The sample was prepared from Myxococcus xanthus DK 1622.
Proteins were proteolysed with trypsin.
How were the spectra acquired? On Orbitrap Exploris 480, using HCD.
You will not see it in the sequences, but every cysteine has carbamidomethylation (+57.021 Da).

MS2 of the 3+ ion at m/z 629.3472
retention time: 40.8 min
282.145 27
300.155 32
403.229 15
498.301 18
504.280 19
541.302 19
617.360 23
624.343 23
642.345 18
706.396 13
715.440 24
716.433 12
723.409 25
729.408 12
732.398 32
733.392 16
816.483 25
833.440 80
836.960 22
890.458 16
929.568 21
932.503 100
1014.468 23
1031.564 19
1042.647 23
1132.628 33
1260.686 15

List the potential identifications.
1. NVPTTIQTVVTDLTNAAK	99%

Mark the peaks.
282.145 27 PTT-H2O internal
300.155 32 PTT internal
403.229 15 y4
498.301 18 ?
504.280 19 y5
541.302 19 PTTIQ internal
617.360 23 y6
624.343 23 ?
642.345 18 PTTIQT internal
706.396 13 ?
715.440 24 ?
716.433 12 ?
723.409 25 ?
729.408 12 y14-NH3++
732.398 32 y7
733.392 16 ?
816.483 25 ?
833.440 80 y8
836.960 22 y16++
890.458 16 ?
929.568 21 ?
932.503 100 y9
1014.468 23 ?
1031.564 19 y10
1042.647 23 ?
1132.628 33 y11
1260.686 15 y12